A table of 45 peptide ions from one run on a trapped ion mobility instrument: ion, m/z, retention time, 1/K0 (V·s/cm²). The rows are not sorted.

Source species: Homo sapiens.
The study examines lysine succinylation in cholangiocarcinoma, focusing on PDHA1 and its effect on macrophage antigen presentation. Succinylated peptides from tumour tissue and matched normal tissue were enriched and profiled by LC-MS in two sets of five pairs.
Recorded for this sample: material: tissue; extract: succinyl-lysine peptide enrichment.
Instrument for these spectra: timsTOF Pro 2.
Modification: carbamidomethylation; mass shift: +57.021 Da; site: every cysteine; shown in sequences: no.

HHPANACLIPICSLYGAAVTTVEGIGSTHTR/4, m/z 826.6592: 53.0 min, 1/K0 1.058
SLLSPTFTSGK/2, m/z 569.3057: 30.5 min, 1/K0 0.883
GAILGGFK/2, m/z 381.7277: 25.4 min, 1/K0 0.734
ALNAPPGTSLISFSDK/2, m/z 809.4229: 40.8 min, 1/K0 1.049
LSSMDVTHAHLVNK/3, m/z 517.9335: 17.6 min, 1/K0 0.805
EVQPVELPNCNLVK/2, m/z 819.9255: 34.5 min, 1/K0 1.044
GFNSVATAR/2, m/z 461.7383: 11.1 min, 1/K0 0.799
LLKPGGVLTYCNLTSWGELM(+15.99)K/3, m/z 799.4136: 47.3 min, 1/K0 0.930
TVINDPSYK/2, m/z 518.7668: 12.4 min, 1/K0 0.843
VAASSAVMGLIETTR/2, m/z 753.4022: 43.7 min, 1/K0 1.018
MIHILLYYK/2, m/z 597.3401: 38.3 min, 1/K0 0.931
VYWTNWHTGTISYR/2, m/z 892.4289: 34.0 min, 1/K0 1.122
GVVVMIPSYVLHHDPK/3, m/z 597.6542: 37.7 min, 1/K0 0.873
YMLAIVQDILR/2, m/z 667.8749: 58.4 min, 1/K0 0.991
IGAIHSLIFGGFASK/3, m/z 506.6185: 43.3 min, 1/K0 0.777
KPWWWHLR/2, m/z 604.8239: 30.3 min, 1/K0 0.912
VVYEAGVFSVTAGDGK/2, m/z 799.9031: 35.8 min, 1/K0 1.031
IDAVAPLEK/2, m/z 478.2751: 21.8 min, 1/K0 0.811
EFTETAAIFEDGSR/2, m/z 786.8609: 35.8 min, 1/K0 1.028
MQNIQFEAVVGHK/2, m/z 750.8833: 28.0 min, 1/K0 1.023
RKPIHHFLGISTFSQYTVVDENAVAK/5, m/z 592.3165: 32.8 min, 1/K0 0.921
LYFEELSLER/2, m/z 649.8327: 43.6 min, 1/K0 0.953
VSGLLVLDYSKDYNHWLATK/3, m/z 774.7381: 47.1 min, 1/K0 1.017
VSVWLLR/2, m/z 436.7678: 41.0 min, 1/K0 0.778
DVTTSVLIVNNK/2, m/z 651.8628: 30.8 min, 1/K0 0.980
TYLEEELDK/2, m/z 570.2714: 23.3 min, 1/K0 0.875
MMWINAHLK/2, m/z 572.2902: 30.6 min, 1/K0 0.910
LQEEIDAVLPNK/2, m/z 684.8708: 31.7 min, 1/K0 0.981
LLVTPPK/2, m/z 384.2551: 20.2 min, 1/K0 0.740
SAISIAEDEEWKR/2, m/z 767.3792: 25.1 min, 1/K0 1.072
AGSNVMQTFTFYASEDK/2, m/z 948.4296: 44.5 min, 1/K0 1.122
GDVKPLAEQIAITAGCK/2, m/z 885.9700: 31.8 min, 1/K0 1.114
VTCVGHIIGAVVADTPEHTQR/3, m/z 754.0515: 33.3 min, 1/K0 1.028
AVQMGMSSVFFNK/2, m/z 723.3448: 41.3 min, 1/K0 1.000
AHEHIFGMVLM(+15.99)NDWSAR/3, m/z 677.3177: 37.4 min, 1/K0 0.869
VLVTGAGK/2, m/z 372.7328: 8.5 min, 1/K0 0.723
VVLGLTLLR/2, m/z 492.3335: 48.4 min, 1/K0 0.863
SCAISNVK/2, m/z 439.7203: 7.2 min, 1/K0 0.798
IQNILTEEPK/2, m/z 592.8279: 24.6 min, 1/K0 0.939
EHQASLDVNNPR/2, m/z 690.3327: 8.3 min, 1/K0 0.955
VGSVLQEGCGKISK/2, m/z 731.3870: 13.6 min, 1/K0 1.025
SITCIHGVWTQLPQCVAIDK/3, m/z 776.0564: 42.7 min, 1/K0 0.916
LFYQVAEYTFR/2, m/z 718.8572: 44.6 min, 1/K0 1.002
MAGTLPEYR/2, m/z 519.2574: 19.0 min, 1/K0 0.853
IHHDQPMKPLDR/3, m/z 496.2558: 6.0 min, 1/K0 0.802